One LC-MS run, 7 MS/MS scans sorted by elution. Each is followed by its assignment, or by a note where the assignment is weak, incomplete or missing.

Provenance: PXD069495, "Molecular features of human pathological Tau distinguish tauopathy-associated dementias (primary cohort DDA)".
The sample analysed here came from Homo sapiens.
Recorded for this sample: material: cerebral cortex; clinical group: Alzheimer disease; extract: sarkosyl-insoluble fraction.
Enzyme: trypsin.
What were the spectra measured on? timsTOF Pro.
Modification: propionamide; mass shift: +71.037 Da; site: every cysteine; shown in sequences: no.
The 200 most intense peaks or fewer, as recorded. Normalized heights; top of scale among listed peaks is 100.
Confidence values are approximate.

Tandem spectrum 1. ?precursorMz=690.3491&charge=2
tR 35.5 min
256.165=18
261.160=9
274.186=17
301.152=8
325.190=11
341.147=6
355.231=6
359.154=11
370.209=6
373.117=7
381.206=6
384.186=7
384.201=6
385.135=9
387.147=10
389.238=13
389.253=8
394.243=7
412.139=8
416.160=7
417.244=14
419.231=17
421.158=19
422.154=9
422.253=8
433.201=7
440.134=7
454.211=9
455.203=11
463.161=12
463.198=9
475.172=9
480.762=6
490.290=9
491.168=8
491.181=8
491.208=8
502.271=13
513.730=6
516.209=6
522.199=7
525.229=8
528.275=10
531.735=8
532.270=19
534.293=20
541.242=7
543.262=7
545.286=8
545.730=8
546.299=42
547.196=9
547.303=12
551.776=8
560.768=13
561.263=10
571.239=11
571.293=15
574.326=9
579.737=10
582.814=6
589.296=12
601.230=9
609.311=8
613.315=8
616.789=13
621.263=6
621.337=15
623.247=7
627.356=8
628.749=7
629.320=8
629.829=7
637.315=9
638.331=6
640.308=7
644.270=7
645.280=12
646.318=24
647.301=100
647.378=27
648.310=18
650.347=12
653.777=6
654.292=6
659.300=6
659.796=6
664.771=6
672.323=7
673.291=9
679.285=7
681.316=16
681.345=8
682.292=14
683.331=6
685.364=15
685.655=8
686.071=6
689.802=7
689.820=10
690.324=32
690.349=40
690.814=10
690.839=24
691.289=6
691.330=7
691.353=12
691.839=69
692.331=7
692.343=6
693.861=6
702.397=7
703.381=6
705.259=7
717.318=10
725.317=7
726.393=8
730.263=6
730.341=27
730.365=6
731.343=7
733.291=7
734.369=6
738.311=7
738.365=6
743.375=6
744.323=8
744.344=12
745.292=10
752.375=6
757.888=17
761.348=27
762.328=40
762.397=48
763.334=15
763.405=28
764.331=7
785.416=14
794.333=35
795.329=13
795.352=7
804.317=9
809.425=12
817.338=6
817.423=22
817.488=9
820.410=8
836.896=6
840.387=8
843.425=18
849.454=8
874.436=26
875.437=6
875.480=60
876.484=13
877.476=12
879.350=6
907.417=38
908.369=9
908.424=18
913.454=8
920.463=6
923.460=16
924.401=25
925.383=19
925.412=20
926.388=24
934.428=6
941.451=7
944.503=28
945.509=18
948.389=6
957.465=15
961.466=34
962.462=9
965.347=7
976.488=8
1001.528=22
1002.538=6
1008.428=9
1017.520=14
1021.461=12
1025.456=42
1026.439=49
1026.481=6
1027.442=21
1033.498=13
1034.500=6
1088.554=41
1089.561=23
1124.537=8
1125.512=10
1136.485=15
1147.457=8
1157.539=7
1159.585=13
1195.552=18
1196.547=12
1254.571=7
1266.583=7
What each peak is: 261.16 = y2 +NK, 589.30 = y5 +VDN, 646.32 = y6 +G, 761.35 = y7 +N[+0.9840], 924.40 = y8 +Y, 1025.46 = y9 +T, 1124.54 = y10 +V, 1195.55 = y11 +A, 1266.58 = y12 +A, 256.17 = b3 +LAA, 355.23 = b4 +V, 734.37 = b7 +TYN[+0.9840], 571.29 = y5-18, 744.32 = y7-17, 1008.43 = y9-17, 681.35 = precursor-18^2+, 690.35 = precursor^2+, 925.41 = y8 M+1, 1196.55 = y11 M+1
Matches:
1. LAAVTYN[+0.9840]GVDNNK, probability 60%
2. LAAVTYNGVDN[+0.9840]NK, probability 15%
3. LAAVTYNGVDNN[+0.9840]K, probability 10%
These differ only in where the modification sits.

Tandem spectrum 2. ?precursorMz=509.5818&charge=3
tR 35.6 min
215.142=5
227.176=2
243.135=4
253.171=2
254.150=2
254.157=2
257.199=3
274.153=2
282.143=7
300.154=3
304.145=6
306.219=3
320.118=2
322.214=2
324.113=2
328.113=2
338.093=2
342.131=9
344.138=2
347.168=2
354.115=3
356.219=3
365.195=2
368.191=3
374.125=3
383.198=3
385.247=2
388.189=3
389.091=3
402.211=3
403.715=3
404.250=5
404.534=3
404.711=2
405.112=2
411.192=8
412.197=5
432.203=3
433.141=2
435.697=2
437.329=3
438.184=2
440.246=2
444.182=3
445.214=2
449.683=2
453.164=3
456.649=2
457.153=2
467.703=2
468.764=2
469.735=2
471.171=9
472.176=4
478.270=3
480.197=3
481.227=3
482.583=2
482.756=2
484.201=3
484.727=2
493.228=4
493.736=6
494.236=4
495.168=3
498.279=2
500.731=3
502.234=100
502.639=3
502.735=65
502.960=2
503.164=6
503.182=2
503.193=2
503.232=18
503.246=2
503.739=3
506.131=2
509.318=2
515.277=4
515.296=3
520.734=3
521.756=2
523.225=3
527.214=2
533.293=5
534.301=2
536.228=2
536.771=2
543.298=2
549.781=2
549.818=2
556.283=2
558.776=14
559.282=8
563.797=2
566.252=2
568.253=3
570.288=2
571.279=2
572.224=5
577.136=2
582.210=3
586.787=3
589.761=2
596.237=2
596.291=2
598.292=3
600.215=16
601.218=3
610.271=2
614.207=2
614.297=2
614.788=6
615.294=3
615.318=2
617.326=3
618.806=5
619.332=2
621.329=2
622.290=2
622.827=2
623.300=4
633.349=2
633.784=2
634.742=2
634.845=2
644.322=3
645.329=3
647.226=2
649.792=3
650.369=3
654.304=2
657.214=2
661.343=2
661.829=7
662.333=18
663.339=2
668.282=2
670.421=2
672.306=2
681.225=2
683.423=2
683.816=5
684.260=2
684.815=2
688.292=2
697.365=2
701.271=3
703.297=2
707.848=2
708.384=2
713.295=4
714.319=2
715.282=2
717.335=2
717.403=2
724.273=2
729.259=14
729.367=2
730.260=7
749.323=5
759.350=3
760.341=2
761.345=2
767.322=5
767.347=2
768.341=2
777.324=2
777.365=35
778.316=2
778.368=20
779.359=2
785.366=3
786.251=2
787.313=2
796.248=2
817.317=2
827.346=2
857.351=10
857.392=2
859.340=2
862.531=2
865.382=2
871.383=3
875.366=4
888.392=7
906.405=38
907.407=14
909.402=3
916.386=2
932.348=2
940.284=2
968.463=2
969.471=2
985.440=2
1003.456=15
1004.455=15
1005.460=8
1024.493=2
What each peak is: 404.25 = y3 +EKK, 533.29 = y4 +E, 662.33 = y5 +E, 777.37 = y6 +D, 906.41 = y7 +E, 1003.46 = y8 +P, 502.23 = y8^2+, 558.78 = y9^2+ +L, 623.30 = y10^2+ +E, 282.14 = b3 +[-18.0106]-EGL, 411.19 = b4 +E, 621.33 = b6 +LP, 865.38 = b8 +ED, 257.20 = y2-18, 515.28 = y4-18, 644.32 = y5-18, 759.35 = y6-18, 760.34 = y6-17, 888.39 = y7-18, 985.44 = y8-18, 493.23 = y8-18^2+, 614.30 = y10-18^2+, 614.79 = y10-17^2+, 254.15 = a3, 243.14 = internal LE, 300.15 = internal GLE, 342.13 = internal PED, 356.22 = internal LEL, 471.17 = internal PEDE, 503.16 = internal EDEE, 600.22 = internal PEDEE, 729.26 = internal PEDEEE, 472.18 = internal PEDE M+1, 502.74 = y8^2+ M+1, 534.30 = y4 M+1, 559.28 = y9^2+ M+1, 601.22 = internal PEDEE M+1, 615.29 = y10-17^2+ M+1, 663.34 = y5 M+1, 730.26 = internal PEDEEE M+1, 761.35 = y6-17 M+1, 778.37 = y6 M+1, 907.41 = y7 M+1, 1004.46 = y8 M+1, 1005.46 = y8 M+2
Matches:
1. [-18.0106]-EGLELPEDEEEKK, probability 75%

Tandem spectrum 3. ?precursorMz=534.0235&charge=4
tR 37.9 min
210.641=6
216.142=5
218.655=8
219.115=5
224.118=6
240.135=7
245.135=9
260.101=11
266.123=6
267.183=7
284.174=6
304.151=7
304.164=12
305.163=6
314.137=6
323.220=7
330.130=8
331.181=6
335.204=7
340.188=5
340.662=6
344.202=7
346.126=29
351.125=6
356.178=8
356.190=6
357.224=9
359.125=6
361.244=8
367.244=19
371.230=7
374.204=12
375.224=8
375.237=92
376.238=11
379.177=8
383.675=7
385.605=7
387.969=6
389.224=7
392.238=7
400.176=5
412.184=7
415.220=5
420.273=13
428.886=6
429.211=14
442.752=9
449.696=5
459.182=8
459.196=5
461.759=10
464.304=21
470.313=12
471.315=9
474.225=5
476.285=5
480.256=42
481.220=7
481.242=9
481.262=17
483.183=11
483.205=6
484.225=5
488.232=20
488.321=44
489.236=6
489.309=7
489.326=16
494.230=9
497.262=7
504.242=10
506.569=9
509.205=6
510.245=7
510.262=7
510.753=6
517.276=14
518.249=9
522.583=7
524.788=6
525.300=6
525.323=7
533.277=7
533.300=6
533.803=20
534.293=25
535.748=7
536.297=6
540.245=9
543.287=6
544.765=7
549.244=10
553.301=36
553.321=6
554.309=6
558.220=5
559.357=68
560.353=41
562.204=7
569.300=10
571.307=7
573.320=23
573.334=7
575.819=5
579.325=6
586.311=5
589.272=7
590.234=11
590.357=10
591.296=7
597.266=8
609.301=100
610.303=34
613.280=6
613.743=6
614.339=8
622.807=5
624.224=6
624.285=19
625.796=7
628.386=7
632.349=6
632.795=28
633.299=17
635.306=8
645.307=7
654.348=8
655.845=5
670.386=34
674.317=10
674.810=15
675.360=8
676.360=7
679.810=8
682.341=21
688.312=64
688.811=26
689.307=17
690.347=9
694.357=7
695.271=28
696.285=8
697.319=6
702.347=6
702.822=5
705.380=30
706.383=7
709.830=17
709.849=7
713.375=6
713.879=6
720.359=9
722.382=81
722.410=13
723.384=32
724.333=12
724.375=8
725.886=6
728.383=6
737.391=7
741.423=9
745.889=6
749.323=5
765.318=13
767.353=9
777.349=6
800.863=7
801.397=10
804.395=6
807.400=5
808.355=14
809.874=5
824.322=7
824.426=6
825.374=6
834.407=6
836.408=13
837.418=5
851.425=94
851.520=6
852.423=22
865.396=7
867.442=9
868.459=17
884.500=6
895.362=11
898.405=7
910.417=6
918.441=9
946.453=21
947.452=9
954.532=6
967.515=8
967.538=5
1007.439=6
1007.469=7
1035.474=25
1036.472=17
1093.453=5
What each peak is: 375.24 = y3 +LSR, 488.32 = y4 +I, 559.36 = y5 +A, 330.13 = b3 +EAE, 571.31 = b5 +KL, 898.41 = b8 +ES[-18.0106]E, 1035.47 = b9 +H, 518.25 = b9^2+, 624.29 = b11^2+ +PD, 688.31 = b12^2+ +Q, 357.22 = y3-18, 470.31 = y4-18, 670.39 = y6-17, 335.20 = y6-18^2+, 741.42 = y7-17, 553.30 = b5-18, 682.34 = b6-18, 371.23 = internal EKL, 412.18 = internal PDQA, 540.25 = internal PDQAQ, 376.24 = y3 M+1, 489.33 = y4 M+1, 554.31 = b5-18 M+1, 688.81 = b12^2+ M+1, 689.31 = b12^2+ M+2, 1036.47 = b9 M+1
Matches:
1. EAEKLES[-18.0106]EHPDQAQAILSR, probability 30%
2. EAEKLE[-18.0106]SEHPDQAQAILSR, probability 25%
3. EAEKLESE[-18.0106]HPDQAQAILSR, probability 20%
4. EAEKLESEHPD[-18.0106]QAQAILSR, probability 10%
These differ only in where the modification sits.

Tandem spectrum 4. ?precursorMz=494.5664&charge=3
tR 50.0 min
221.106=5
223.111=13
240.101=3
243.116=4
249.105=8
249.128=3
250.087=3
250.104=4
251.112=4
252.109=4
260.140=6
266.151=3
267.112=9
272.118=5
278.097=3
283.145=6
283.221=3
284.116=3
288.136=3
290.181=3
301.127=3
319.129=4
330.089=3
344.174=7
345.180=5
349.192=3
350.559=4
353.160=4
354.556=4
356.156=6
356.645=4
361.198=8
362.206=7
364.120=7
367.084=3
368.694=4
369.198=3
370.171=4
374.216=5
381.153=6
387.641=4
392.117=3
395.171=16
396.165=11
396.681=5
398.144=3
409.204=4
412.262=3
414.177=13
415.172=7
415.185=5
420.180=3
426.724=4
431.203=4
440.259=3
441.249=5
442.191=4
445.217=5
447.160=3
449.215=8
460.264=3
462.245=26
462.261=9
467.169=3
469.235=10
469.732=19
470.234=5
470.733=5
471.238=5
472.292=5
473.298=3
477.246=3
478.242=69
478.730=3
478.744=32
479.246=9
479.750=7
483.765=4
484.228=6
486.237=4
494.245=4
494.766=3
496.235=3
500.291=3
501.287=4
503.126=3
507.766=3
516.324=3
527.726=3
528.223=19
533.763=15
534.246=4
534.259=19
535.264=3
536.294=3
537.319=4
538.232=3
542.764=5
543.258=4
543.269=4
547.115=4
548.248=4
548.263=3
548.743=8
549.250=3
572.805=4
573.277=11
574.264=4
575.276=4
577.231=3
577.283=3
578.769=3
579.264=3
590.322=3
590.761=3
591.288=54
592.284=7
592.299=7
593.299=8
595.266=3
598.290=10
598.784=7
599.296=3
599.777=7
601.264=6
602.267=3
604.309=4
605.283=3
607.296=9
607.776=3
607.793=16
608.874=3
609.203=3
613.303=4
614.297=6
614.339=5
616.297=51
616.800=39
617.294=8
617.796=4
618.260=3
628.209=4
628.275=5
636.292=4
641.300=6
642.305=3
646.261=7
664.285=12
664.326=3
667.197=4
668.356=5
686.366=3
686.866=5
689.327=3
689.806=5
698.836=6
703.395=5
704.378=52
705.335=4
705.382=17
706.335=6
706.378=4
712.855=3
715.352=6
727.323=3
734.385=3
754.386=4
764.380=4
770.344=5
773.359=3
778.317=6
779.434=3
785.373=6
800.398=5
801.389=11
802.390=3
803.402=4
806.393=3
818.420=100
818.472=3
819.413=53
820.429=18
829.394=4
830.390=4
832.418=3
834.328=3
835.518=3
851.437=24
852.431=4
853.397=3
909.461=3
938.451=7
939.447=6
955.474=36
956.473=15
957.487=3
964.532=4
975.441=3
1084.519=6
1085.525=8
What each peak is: 361.20 = y2 +WR, 462.25 = y3 +T, 591.29 = y4 +E, 704.38 = y5 +L, 818.42 = y6 +N, 955.47 = y7 +H, 478.24 = y7^2+, 1084.52 = y8 +E, 542.76 = y8^2+, 616.30 = y9^2+ +F, 664.29 = b5, 778.32 = b6 +N, 344.17 = y2-17, 445.22 = y3-17, 573.28 = y4-18, 574.26 = y4-17, 686.37 = y5-18, 800.40 = y6-18, 801.39 = y6-17, 938.45 = y7-17, 469.24 = y7-18^2+, 469.73 = y7-17^2+, 533.76 = y8-18^2+, 534.25 = y8-17^2+, 607.30 = y9-18^2+, 607.79 = y9-17^2+, 689.33 = y10-17^2+, 646.26 = b5-18, 381.15 = b6-17^2+, 223.11 = a2, 370.17 = a3, 252.11 = internal HN, 260.14 = internal TW-28, 288.14 = internal TW, 396.17 = internal FEH-18, 414.18 = internal FEH, 528.22 = internal FEHN, 415.19 = internal FEH M+1, 470.23 = y7-17^2+ M+1, 470.73 = y7-17^2+ M+2, 471.24 = y7-17^2+ M+3, 478.74 = y7^2+ M+1, 479.25 = y7^2+ M+2, 479.75 = y7^2+ M+3, 543.27 = y8^2+ M+1, 616.80 = y9^2+ M+1, 705.38 = y5 M+1, 802.39 = y6-17 M+1, 939.45 = y7-17 M+1, 956.47 = y7 M+1, 1085.53 = y8 M+1
Matches:
1. SYFEHNLETWR, probability 99%
Calculated monoisotopic mass: 1480.6735 Da
Cleavages seen: 8 of 10

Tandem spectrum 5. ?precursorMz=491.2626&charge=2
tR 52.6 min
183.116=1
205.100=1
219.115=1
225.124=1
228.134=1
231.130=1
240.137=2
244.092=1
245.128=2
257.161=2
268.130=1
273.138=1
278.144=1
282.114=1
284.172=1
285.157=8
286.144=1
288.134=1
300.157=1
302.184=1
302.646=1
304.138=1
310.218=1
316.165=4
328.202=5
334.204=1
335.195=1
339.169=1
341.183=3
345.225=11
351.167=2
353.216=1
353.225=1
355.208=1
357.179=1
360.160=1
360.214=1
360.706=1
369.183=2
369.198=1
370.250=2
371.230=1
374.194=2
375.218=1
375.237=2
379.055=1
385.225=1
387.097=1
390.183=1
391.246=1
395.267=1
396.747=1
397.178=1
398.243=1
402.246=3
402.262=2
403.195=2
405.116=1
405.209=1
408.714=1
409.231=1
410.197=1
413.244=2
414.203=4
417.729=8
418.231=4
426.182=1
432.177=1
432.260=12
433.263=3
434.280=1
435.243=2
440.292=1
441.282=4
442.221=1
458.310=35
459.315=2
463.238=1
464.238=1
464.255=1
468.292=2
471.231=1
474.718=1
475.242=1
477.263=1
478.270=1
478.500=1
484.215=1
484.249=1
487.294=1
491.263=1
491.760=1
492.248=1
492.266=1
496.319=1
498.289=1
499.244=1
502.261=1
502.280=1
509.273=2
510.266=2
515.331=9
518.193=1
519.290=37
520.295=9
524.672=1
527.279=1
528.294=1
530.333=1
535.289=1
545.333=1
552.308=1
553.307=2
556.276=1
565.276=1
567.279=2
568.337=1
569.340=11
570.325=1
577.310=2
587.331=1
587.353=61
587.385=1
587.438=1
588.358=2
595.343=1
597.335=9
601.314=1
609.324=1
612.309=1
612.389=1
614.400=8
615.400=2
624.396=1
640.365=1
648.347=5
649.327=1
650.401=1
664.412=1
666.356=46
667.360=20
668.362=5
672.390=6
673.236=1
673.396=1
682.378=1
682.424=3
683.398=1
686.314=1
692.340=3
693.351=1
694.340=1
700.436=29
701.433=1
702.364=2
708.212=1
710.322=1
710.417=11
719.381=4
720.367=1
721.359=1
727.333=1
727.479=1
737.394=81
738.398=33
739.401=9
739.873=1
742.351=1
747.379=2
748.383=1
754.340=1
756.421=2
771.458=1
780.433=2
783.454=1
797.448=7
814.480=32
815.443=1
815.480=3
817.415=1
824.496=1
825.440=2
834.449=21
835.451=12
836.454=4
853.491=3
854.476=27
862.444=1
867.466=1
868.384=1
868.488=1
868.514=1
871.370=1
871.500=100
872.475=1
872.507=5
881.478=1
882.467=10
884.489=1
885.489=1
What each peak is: 375.24 = y3 +ISR, 432.26 = y4 +G, 519.29 = y5 +S, 666.36 = y6 +F, 737.39 = y7 +A, 369.20 = y7^2+, 834.45 = y8 +P, 417.73 = y8^2+, 245.13 = b2 +FP, 316.17 = b3 +A, 463.24 = b4 +F, 720.37 = b7 +SGI, 502.26 = y5-17, 648.35 = y6-18, 649.33 = y6-17, 719.38 = y7-18, 817.42 = y8-17, 702.36 = b7-18, 435.24 = a4, 491.26 = precursor^2+, 418.23 = y8^2+ M+1, 433.26 = y4 M+1, 491.76 = precursor^2+ M+1, 492.27 = precursor^2+ M+2, 520.30 = y5 M+1, 667.36 = y6 M+1, 668.36 = y6 M+2, 738.40 = y7 M+1, 739.40 = y7 M+2, 835.45 = y8 M+1, 836.45 = y8 M+2
Matches:
1. FPAFSGISR, probability 99%
Calculated monoisotopic mass: 980.5080 Da
Cleavages seen: 7 of 8

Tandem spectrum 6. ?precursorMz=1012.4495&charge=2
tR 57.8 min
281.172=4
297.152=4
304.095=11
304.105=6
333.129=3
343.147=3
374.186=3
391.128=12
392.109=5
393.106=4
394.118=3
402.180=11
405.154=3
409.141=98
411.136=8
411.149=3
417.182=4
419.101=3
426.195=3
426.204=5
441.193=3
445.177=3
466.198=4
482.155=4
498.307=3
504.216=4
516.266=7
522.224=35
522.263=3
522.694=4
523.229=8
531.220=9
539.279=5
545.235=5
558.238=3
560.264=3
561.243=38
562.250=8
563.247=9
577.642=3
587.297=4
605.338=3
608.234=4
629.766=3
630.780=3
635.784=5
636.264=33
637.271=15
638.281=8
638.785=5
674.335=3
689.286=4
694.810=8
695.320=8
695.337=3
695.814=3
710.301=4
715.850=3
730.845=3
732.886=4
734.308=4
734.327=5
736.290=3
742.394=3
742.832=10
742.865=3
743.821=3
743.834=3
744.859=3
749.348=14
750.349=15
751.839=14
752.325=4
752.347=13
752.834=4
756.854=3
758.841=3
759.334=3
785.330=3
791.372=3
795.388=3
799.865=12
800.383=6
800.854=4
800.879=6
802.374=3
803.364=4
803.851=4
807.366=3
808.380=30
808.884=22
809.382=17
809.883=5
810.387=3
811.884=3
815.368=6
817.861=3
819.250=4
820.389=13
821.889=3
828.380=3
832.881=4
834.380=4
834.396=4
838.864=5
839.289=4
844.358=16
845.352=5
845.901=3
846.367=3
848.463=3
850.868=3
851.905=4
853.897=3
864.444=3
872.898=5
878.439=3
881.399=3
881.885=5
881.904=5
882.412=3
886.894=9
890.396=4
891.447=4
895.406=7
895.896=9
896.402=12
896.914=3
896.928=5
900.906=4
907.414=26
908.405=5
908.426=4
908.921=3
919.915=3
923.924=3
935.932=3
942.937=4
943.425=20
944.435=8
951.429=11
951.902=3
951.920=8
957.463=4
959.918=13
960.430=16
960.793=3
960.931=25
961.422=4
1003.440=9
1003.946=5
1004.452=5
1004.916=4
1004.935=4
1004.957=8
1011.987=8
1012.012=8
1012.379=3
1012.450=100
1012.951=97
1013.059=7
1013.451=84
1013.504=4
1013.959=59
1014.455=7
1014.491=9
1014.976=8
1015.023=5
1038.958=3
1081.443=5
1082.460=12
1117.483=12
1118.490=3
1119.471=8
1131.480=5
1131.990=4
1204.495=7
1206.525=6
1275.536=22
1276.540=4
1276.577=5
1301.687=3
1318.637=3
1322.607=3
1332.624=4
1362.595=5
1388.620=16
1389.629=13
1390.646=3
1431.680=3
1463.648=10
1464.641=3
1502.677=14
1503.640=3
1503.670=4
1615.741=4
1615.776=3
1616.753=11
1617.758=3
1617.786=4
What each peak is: 409.14 = y3 +CES, 522.22 = y4 +L, 636.26 = y5 +N, 749.35 = y6 +L, 820.39 = y7 +A, 907.41 = y8 +S, 1081.44 = y9 +C, 1463.65 = y13, 853.90 = y15^2+ +SR, 561.24 = b5, 844.36 = b8 +PGE, 943.43 = b9 +V, 1117.48 = b10 +C, 1204.50 = b11 +S, 1275.54 = b12 +A, 1388.62 = b13 +L, 694.81 = b13^2+, 1502.68 = b14 +N, 751.84 = b14^2+, 1615.74 = b15 +L, 808.38 = b15^2+, 895.41 = b16^2+ +C, 959.92 = b17^2+ +E, 391.13 = y3-18, 504.22 = y4-18, 802.37 = y7-18, 803.36 = y7-17, 890.40 = y8-17, 629.77 = b12-17^2+, 742.83 = b14-18^2+, 799.87 = b15-17^2+, 886.89 = b16-17^2+, 951.43 = b17-17^2+, 1003.44 = precursor-18^2+, 1012.45 = precursor^2+, 304.10 = internal CE, 402.18 = internal NLC, 417.18 = internal LCE, 531.22 = internal NLCE, 523.23 = y4 M+1, 562.25 = b5 M+1, 637.27 = y5 M+1, 752.35 = b14^2+ M+1, 808.88 = b15^2+ M+1, 809.38 = b15^2+ M+2, 809.88 = b15^2+ M+3, 944.44 = b9 M+1, 1003.95 = precursor-18^2+ M+1, 1004.45 = precursor-18^2+ M+2, 1004.96 = precursor-18^2+ M+3, 1012.95 = precursor^2+ M+1, 1013.45 = precursor^2+ M+2, 1013.96 = precursor^2+ M+3, 1118.49 = b10 M+1, 1276.54 = b12 M+1, 1389.63 = b13 M+1, 1464.64 = y13 M+1, 1503.67 = b14 M+1
Matches:
1. GEMSRPGEVCSALNLCES, probability 99%
Calculated monoisotopic mass: 2022.8809 Da
Cleavages seen: 12 of 17

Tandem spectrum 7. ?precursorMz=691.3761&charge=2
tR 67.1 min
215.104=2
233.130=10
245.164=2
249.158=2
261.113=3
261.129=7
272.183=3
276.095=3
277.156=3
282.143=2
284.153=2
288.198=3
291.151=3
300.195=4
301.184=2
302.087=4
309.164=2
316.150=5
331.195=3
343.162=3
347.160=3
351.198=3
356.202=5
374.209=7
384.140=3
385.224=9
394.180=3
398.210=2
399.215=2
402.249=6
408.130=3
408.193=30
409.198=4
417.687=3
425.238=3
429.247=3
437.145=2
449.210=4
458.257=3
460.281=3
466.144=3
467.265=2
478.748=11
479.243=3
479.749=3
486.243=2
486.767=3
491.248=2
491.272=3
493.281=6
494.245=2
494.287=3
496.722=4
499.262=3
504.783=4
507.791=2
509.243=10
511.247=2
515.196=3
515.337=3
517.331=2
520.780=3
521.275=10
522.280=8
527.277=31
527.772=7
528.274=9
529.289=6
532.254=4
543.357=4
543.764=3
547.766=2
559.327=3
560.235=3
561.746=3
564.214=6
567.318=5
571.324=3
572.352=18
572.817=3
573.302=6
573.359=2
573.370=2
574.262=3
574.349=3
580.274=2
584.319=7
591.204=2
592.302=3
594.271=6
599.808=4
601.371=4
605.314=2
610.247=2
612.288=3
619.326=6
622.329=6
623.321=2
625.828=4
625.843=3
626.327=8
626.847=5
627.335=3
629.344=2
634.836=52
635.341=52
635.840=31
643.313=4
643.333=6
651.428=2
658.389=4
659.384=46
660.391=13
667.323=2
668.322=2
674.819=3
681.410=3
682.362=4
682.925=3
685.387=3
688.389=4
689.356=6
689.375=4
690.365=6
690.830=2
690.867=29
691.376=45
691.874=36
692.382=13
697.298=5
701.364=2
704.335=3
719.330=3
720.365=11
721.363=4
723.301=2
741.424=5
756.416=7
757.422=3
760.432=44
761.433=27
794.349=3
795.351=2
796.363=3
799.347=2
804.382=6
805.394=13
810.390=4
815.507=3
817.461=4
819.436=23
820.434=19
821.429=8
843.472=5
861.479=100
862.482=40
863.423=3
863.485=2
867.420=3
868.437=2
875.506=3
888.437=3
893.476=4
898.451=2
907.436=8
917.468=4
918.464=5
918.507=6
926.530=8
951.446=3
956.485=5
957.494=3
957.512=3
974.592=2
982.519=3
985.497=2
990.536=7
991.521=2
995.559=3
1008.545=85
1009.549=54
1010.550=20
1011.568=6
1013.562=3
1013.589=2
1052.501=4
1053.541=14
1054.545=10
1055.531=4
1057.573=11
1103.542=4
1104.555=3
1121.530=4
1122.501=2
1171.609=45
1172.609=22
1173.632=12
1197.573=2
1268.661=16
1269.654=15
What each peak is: 402.25 = y3 +QVR, 515.34 = y4 +I, 572.35 = y5 +G, 659.38 = y6 +S, 760.43 = y7 +T, 861.48 = y8 +T, 1008.55 = y9 +F, 504.78 = y9^2+, 1171.61 = y10 +Y, 1268.66 = y11 +P, 634.84 = y11^2+, 374.21 = b3 +IPY, 521.28 = b4 +F, 622.33 = b5 +T, 867.42 = b8 +TSG, 385.22 = y3-17, 843.47 = y8-18, 990.54 = y9-18, 991.52 = y9-17, 625.83 = y11-18^2+, 626.33 = y11-17^2+, 356.20 = b3-18, 493.28 = a4, 682.36 = precursor-18^2+, 691.38 = precursor^2+, 408.19 = internal PYF, 509.24 = internal PYFT, 409.20 = internal PYF M+1, 494.29 = a4 M+1, 573.36 = y5 M+1, 635.34 = y11^2+ M+1, 635.84 = y11^2+ M+2, 660.39 = y6 M+1, 691.87 = precursor^2+ M+1, 692.38 = precursor^2+ M+2, 761.43 = y7 M+1, 862.48 = y8 M+1, 863.49 = y8 M+2, 1009.55 = y9 M+1, 1010.55 = y9 M+2, 1172.61 = y10 M+1, 1269.65 = y11 M+1
Matches:
1. IPYFTTSGIQVR, probability 99%
Calculated monoisotopic mass: 1380.7402 Da
Cleavages seen: 9 of 11